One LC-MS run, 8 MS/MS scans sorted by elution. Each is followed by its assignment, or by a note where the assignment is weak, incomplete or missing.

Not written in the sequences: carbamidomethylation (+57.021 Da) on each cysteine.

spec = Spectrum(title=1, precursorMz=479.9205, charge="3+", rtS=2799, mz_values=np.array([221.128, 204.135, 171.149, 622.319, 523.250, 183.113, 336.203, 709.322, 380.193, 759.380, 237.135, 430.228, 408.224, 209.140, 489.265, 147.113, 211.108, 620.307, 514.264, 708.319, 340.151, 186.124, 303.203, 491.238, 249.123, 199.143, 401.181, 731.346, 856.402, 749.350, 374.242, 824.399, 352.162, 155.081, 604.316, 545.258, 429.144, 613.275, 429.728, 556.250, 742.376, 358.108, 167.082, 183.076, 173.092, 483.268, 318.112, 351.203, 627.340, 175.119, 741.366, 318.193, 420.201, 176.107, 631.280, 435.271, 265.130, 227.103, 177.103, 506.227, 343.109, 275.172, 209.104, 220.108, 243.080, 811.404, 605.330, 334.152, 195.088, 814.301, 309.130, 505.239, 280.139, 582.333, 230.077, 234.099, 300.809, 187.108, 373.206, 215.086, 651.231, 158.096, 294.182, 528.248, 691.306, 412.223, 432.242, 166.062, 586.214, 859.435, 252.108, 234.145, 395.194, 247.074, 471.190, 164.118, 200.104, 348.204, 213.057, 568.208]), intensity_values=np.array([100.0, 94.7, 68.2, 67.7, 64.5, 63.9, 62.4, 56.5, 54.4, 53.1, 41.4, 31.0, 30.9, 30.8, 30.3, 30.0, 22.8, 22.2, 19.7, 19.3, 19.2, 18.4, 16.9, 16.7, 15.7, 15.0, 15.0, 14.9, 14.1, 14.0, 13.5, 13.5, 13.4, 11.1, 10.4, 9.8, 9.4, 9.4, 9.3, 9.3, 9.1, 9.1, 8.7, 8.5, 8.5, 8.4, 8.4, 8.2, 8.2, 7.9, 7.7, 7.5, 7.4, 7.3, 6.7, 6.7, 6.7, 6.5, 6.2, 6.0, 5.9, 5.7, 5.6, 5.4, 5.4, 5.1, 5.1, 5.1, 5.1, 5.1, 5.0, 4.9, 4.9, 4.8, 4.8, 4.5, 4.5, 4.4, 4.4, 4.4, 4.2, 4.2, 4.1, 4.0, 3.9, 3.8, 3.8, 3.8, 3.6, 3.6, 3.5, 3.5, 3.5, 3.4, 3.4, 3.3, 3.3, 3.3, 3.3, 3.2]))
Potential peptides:
#1 REDLLN(deam)NVAHAGK	good, 95%
#2 REDLLNN(deam)VAHAGK	speculative, 5%
Share of listed intensity explained: 17%
Protein match: 4-aminobutyrate aminotransferase, mitochondrial (Abat, P50554)
Neutral mass: 1436.740 Da
Order taken from the database: R1-D3
Fragment matches (best match): y1 = 147.113, y2-H2O = 186.124, y2-NH3 = 187.108, y2 = 204.135, b4-NH3^2+ = 249.123, y3 = 275.172, b3 = 401.181, y4 = 412.223, b7-NH3^2+ = 420.201, y5 = 483.268, b4 = 514.264, y6 = 582.333, b5 = 627.340, b6 = 742.376, y8 = 811.404, b7 = 856.402

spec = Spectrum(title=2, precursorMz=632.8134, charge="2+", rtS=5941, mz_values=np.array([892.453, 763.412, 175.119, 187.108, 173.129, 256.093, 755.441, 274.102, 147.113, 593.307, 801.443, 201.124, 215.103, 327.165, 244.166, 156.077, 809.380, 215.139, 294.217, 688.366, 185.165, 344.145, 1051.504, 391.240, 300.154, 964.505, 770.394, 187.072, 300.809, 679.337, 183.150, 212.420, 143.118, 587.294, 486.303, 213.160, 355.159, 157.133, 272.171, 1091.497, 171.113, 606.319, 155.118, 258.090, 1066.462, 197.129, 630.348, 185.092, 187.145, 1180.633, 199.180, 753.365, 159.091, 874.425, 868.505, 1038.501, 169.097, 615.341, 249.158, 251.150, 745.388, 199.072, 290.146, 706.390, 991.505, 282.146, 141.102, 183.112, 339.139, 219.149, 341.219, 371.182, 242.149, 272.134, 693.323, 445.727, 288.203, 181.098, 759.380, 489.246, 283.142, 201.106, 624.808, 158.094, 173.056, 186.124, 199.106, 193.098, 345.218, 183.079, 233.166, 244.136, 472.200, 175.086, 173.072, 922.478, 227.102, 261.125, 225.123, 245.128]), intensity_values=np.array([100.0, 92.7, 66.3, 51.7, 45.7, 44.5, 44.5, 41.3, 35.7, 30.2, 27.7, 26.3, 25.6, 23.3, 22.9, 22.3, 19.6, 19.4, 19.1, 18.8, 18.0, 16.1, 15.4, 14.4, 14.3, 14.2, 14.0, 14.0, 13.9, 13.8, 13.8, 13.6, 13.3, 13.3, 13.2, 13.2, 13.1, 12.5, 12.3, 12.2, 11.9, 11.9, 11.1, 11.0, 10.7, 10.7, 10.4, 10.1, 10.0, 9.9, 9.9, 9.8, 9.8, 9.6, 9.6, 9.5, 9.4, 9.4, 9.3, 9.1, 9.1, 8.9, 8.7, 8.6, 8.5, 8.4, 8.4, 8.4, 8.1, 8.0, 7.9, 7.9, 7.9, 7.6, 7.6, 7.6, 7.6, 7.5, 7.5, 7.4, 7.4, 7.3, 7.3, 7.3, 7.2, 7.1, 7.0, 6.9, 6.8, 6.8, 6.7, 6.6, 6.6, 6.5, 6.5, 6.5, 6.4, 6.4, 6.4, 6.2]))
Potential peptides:
#1 GDTVEGLSW(diox)LR	good, 90%
Share of listed intensity explained: 29%
Neutral mass: 1263.612 Da
Order taken from the database: G1-D2, S8-W9
Fragment matches: y1-NH3 = 158.094, imm(W) = 159.091, b2 = 173.056, y1 = 175.119, b3-H2O = 256.093, b3 = 274.102, int(EGL-H2O) = 282.146, y2 = 288.203, int(EGL) = 300.154, b4-H2O = 355.159, y3-NH3 = 489.246, y4 = 593.307, y5 = 706.390, y6 = 763.412, y7 = 892.453

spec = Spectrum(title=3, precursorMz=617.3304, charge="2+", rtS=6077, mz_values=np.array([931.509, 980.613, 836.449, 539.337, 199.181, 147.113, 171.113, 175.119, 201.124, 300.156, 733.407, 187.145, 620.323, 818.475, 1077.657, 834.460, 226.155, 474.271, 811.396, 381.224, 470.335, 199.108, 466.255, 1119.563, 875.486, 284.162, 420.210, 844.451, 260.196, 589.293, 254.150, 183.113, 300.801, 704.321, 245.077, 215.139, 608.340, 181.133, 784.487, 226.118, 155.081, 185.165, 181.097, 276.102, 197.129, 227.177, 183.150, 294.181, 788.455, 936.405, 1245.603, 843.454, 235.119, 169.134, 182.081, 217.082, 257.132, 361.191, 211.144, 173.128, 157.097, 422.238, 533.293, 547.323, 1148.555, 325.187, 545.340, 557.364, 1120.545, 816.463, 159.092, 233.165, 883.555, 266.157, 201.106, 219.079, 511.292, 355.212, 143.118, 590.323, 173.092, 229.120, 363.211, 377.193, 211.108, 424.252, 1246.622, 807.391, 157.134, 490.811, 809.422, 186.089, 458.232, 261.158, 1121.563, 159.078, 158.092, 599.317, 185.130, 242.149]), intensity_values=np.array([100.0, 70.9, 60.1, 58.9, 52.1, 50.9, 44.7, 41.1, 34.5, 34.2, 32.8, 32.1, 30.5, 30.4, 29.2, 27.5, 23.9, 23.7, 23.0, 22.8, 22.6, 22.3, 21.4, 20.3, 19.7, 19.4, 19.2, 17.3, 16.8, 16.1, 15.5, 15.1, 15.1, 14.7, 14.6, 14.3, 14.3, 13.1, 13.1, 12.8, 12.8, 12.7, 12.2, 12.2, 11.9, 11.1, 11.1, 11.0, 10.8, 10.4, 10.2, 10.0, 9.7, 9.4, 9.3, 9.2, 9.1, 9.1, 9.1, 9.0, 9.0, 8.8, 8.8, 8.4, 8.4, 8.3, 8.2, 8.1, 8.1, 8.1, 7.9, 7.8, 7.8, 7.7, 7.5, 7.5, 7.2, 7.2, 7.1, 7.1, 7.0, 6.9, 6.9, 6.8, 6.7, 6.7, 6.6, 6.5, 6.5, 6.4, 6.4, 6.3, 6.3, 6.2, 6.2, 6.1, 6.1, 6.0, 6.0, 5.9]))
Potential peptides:
#1 IGMPTLLSSGEK via the M+1 peak	firm, 98%
Share of listed intensity explained: 21%
Protein match: E3 ubiquitin-protein ligase (Dtx3l, D3Z8X6)
Neutral mass: 1232.646 Da (M+1 peak)
Order taken from the database: L7-S8, S9-E11
Fragment matches: a2 = 143.118, y1 = 147.113, b2 = 171.113, y4 = 420.210, y9^2+ = 466.255, y6 = 620.323, y7 = 733.407, y8 = 834.460, y9 = 931.509, y11 = 1119.563

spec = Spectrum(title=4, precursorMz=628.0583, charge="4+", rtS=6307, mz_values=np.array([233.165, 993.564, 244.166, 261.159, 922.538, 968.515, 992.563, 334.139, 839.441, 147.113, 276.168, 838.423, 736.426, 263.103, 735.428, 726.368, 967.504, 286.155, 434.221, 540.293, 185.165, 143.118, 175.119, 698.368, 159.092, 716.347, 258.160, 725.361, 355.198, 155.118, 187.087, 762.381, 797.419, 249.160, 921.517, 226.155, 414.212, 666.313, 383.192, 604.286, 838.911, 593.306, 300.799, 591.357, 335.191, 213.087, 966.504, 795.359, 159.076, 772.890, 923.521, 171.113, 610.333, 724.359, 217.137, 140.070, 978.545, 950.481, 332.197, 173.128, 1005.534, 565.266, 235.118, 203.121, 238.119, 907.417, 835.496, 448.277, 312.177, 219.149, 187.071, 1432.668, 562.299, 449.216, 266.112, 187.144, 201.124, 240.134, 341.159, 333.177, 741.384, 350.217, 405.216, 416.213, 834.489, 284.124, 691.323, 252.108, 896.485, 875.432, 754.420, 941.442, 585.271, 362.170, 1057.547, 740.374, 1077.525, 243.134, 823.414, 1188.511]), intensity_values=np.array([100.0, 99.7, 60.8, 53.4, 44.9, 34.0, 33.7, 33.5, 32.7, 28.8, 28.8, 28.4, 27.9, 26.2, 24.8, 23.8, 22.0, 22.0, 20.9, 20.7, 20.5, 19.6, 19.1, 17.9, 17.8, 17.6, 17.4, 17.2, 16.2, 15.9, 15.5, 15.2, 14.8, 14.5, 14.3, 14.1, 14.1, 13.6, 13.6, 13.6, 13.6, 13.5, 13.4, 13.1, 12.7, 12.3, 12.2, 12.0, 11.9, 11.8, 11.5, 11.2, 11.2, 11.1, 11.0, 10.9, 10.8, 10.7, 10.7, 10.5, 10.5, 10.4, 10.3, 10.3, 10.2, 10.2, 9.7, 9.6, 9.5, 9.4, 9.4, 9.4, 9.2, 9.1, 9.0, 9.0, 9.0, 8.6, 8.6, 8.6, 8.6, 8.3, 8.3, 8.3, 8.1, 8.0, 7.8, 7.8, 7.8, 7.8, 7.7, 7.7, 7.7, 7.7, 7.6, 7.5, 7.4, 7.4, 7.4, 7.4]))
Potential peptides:
#1 ETAVFDAVMICSGHHVYPHLPK via the M+1 peak	good, 90%
Share of listed intensity explained: 12%
Protein match: Flavin-containing monooxygenase 3 (Fmo3, Q9EQ76)
Neutral mass: 2508.204 Da (M+1 peak)
Order taken from the database: E1-M9, C11-V16, P18-L20
Fragment matches: y1 = 147.113, b2-H2O = 213.087, y2-H2O = 226.155, y2 = 244.166, b3-H2O = 284.124, b4-H2O = 383.192, y5 = 591.357, y12^2+ = 716.347, y6 = 754.420, y13^2+ = 772.890, b10 = 1077.525

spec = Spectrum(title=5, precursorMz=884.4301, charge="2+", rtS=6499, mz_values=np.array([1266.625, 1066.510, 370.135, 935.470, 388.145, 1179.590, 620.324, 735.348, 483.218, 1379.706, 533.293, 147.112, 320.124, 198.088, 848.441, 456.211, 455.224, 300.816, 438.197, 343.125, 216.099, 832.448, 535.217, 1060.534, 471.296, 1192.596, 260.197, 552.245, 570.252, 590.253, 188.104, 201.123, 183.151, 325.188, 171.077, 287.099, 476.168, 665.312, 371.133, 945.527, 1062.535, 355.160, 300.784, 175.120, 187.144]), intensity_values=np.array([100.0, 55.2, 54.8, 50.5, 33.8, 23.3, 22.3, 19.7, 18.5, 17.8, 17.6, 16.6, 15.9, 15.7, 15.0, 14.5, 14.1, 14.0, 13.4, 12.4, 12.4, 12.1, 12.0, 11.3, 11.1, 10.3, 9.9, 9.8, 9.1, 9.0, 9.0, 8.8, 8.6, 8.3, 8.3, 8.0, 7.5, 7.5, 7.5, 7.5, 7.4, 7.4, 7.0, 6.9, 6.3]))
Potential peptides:
#1 GDNTISLMSIDSGSEIK via the M+1 peak	firm, 99%
Share of listed intensity explained: 67%
Neutral mass: 1766.846 Da (M+1 peak)
Order taken from the database: G1-N3, G13-E15
Fragment matches: y1 = 147.112, int(NT-CO) = 188.104, int(NT-H2O) = 198.088, int(IS) = 201.123, int(NT) = 216.099, y2 = 260.197, b3 = 287.099, b4-H2O = 370.135, b4 = 388.145, b5-H2O = 483.218, y5 = 533.293, b6-H2O = 570.252, y6 = 620.324, y7 = 735.348, y8 = 848.441, y9 = 935.470, y10 = 1066.510, y11 = 1179.590, y12 = 1266.625, y13 = 1379.706

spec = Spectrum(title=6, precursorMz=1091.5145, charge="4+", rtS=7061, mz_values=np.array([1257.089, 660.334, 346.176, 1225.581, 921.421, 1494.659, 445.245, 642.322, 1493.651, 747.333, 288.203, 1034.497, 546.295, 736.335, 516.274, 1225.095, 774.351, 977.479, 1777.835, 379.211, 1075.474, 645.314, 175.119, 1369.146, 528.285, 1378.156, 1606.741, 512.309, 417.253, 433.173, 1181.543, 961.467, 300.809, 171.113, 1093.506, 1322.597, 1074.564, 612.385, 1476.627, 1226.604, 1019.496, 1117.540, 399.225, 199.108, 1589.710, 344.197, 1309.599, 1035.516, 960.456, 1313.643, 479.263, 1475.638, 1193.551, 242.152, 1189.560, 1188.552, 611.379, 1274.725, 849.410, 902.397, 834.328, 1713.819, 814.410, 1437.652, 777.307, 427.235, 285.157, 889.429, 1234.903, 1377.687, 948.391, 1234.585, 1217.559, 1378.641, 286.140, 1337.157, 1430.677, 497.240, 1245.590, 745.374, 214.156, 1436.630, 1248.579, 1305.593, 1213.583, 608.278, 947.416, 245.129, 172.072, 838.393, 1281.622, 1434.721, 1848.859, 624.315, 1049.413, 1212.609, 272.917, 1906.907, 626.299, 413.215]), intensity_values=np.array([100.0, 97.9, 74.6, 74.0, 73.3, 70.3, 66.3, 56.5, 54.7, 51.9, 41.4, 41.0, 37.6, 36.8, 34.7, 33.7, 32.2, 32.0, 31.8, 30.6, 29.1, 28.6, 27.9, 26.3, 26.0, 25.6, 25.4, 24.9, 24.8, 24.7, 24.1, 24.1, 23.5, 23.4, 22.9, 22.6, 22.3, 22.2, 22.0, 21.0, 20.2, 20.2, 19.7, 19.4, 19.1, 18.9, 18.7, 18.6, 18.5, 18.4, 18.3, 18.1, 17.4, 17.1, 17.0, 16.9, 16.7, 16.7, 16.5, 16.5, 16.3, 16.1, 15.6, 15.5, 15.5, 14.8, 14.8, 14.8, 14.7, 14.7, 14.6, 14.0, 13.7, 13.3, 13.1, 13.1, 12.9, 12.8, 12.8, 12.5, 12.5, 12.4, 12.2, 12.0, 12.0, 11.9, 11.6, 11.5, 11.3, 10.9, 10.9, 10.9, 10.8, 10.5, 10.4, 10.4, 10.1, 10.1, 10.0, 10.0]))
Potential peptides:
#1 TPFVTNPGYDTENGIQ(deam)LPGTSHQQPSVGQQM(ox)IFEEHGFR via the M+2 peak	tentative, 45%
#2 TPFVTNPGYDTENGIQLPGTSHQQPSVGQQM(ox)IFEEHGFR via the M+3 peak	speculative, 25%
#3 PTFVTNPGYDTENGIQLPGTSHQQPSVGQQM(ox)IFEEHGFR via the M+3 peak	speculative, 10%
#4 TPFVTNPGYDTEN(deam)GIQLPGTSHQQPSVGQQM(ox)IFEEHGFR via the M+2 peak	speculative, 5%
Neutral mass: 4362.029 Da (M+2 peak)
Fragment matches (best match): a2 = 171.113, int(NG) = 172.072, y1 = 175.119, b2 = 199.108, int(PF) = 245.129, int(NGI) = 285.157, int(PFV) = 344.197, b3 = 346.176, y3 = 379.211, int(VGQQ) = 413.215, a4 = 417.253, b4-H2O = 427.235, int(PGYD) = 433.173, b4 = 445.245, y4 = 516.274, b5-H2O = 528.285, b5 = 546.295, int(PGTSHQ) = 608.278, b6-H2O = 642.322, y5 = 645.314, b6 = 660.334, y6 = 774.351, b8 = 814.410, y22^3+ = 838.393, y15^2+ = 889.429, y7 = 921.421, b9-NH3 = 960.456, b9-NH3 iso1 = 961.467, b9 = 977.479, y8 = 1034.497, b10-NH3 = 1075.474, y9-CH4SO = 1117.540, y9 = 1181.543, b11 = 1193.551, y22-CH4SO^2+ = 1225.095, y33^3+ = 1234.585, y22-NH3^2+ = 1248.579, y22^2+ = 1257.089, y23-CH4SO^2+ = 1281.622, y10 = 1309.599, y23^2+ = 1313.643, b12 = 1322.597, y24-H2O^2+ = 1369.146, y24^2+ = 1378.156, y12-CH4SO = 1430.677, b13 = 1436.630, y11 = 1437.652, b14-H2O = 1475.638, b14-NH3 = 1476.627, b14 = 1493.651, y12 = 1494.659, b15-NH3 = 1589.710, b15 = 1606.741, y15 = 1777.835, b17 = 1848.859

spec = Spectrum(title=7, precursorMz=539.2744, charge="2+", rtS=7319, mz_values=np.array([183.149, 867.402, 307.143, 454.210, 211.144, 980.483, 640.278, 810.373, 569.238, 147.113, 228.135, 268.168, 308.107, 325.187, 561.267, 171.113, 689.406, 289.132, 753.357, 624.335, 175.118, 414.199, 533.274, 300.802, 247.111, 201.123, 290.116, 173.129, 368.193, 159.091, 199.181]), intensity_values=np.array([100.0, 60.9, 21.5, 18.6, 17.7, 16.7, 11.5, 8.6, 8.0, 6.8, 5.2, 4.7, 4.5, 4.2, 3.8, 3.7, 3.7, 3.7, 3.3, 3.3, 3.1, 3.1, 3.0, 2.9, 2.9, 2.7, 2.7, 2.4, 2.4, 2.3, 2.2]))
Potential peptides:
#1 PIGGLADFCK	firm, 99%
Share of listed intensity explained: 90%
Neutral mass: 1076.534 Da
Termini: one end was not made by the enzyme
Order taken from the database: none
Fragment matches: y1 = 147.113, int(IG) = 171.113, a2 = 183.149, b2 = 211.144, int(IGG) = 228.135, b3 = 268.168, y2-H2O = 289.132, y2-NH3 = 290.116, y2 = 307.143, int(FC) = 308.107, b4 = 325.187, y3 = 454.210, y4 = 569.238, b7 = 624.335, y5 = 640.278, y6 = 753.357, y7 = 810.373, y8 = 867.402, y9 = 980.483

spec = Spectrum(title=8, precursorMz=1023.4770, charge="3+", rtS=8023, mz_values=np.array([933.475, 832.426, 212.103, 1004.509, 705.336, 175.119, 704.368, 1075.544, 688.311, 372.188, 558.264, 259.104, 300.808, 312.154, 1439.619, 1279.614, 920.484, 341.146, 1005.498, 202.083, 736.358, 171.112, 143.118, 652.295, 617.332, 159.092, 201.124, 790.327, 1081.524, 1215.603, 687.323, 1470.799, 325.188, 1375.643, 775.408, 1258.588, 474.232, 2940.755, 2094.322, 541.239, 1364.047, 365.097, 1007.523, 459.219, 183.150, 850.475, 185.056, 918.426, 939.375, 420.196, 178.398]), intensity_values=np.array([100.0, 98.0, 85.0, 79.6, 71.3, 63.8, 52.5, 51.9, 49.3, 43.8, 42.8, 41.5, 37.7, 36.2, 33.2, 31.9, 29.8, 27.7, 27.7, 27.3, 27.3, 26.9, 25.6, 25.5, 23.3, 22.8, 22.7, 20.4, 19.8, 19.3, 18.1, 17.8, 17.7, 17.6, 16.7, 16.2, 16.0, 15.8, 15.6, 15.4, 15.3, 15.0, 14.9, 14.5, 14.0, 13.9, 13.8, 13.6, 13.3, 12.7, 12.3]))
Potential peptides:
#1 NSGLWFPVDPGADASLCGM(ox)AATGASGTNAVR via the M+2 peak	firm, 98%
Share of listed intensity explained: 69%
Protein match: D-lactate dehydrogenase (cytochrome) (Ldhd, Q7TPJ4)
Neutral mass: 3067.409 Da (M+2 peak)
Order taken from the database: N1-S2, P7-L16, G18-M19, G26-V30
Fragment matches: int(GL-CO) = 143.118, imm(W) = 159.092, int(GL) = 171.112, y1 = 175.119, b2-NH3 = 185.056, int(SL) = 201.124, b2 = 202.083, b3 = 259.104, int(PVD) = 312.154, int(DPGA) = 341.146, int(CGM(ox)) = 365.097, b4 = 372.188, b5-NH3 = 541.239, b5 = 558.264, y6 = 617.332, b6-H2O = 687.323, b6-NH3 = 688.311, y7 = 704.368, b6 = 705.336, y8 = 775.408, y9 = 832.426, y10 = 933.475, y11 = 1004.509, y12 = 1075.544, y14-CH4SO = 1215.603, y14 = 1279.614, y15-CH4SO = 1375.643, y15 = 1439.619

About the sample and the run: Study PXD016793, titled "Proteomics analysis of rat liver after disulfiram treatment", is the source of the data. Sample organism: Rattus norvegicus. The sample: strain: Sprague-Dawley; material: liver; treatment: disulfiram; dose: 100 mg/kg body weight; medium: standard diet; time: 12 weeks. Digested with trypsin. Instrument: Q Exactive; fragmentation: HCD.